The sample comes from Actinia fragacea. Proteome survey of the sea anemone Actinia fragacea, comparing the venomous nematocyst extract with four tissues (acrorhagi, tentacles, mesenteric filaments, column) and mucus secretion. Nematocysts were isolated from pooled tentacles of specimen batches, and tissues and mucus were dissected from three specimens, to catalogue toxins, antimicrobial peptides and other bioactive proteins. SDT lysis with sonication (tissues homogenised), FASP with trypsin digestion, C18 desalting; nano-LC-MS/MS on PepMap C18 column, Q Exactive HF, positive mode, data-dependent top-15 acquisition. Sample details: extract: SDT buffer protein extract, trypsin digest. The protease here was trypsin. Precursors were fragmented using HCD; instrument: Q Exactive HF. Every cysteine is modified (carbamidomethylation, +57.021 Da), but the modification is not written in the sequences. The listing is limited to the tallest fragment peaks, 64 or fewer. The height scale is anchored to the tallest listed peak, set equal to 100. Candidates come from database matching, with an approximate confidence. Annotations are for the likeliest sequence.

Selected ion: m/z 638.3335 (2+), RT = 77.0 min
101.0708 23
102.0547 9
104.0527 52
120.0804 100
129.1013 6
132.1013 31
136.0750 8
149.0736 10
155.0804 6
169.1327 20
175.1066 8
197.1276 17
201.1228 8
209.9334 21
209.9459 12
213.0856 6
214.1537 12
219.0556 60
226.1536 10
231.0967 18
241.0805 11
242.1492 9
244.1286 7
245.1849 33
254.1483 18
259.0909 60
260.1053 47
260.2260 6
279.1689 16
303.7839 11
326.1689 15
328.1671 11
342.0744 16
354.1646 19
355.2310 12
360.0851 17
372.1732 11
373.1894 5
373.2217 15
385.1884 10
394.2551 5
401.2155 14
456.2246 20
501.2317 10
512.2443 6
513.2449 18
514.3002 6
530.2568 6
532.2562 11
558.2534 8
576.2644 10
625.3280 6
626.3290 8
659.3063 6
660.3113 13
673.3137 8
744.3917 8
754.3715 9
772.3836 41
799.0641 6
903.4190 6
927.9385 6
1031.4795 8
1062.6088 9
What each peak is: 132.1013 is y(1) | 245.1849 is y(2) | 259.0909 is b(2) | 372.1732 is b(3) | 576.2644 is b(5) | 673.3137 is b(6) | 772.3836 is b(7) | 903.4190 is b(8) | 1031.4795 is b(9) | 355.2310 is y(3)-H2O | 241.0805 is b(2)-H2O | 354.1646 is b(3)-H2O | 501.2317 is b(4)-H2O | 558.2534 is b(5)-H2O | 754.3715 is b(7)-H2O | 102.0547 is a(1) | 231.0967 is a(2) | 744.3917 is a(7) | 155.0804 is GP internal | 169.1327 is PV-CO internal | 197.1276 is PV internal | 214.1537 is QI-CO internal | 242.1492 is QI internal | 254.1483 is GPV internal | 260.1053 is MQ internal | 328.1671 is PVM internal | 373.1894 is MQI internal | 385.1884 is GPVM internal | 401.2155 is FGPV internal | 456.2246 is PVMQ internal | 101.0708 is immonium Q | 104.0527 is immonium M | 120.0804 is immonium F
Proposed sequence: EEIFGPVMQIL (confidence 99%)
Formula: C59H94N12O17S; Share of listed intensity explained: 65%; Neutral mass: 1274.652 Da; Termini: one end was not made by the enzyme; Order not shown by the fragments: F4-G5